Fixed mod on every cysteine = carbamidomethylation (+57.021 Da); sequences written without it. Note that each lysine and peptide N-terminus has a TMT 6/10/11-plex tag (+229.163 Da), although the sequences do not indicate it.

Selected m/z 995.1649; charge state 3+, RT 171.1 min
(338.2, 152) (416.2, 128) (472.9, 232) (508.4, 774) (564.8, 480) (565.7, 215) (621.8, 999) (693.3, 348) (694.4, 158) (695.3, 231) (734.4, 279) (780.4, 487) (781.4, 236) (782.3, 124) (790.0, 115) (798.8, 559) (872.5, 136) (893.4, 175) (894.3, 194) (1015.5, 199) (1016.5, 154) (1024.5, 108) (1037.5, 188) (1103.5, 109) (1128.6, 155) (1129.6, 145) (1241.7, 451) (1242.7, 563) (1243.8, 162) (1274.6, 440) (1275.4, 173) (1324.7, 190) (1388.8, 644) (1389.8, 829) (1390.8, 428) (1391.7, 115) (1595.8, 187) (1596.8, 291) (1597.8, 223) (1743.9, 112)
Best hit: ETCNPLALLFPEDETMLSANAVYR [strong, 90%]
Mods: only the fixed ones
Precursor mass error: +2.0 ppm
Intensity explained: 49%
Bond coverage: 12 of 23
Protein: Narbonolide/10-deoxymethynolide synthase PikA1 (PAPYR_8948, A0ABQ8U9J5)
Protein positions: 4246-4269
Protein's organism: Paratrimastix pyriformis
Neutral mass: 2982.473 Da
Order not fixed by the main ion series: E1-N4, P5-L6, P11-T15, A19-N20, A21-V22, Y23-R24
Assignments: 338.2 is y2 | 472.9 is b6^2 | 508.4 is y4 | 564.8 is b8^2 | 693.3 is y6 | 694.4 is y6 13C | 734.4 is b4 | 780.4 is y7 | 781.4 is y7 13C | 798.8 is y14^2 | 893.4 is y8 | 1015.5 is b7 | 1016.5 is b7 13C | 1024.5 is y9 | 1128.6 is b8 | 1241.7 is b9 | 1388.8 is b10 | 1595.8 is y14

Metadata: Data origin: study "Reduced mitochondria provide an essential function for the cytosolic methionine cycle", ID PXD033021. The analysed material came from Paratrimastix pyriformis. Conditions of this sample: material: cells; tmt channels: differential centrifugation subcellular fractions (LOPIT). Digestion was done with trypsin. Mass spectrometer Orbitrap Fusion, fragmentation CID. Fragment tolerance: 0.5 m/z.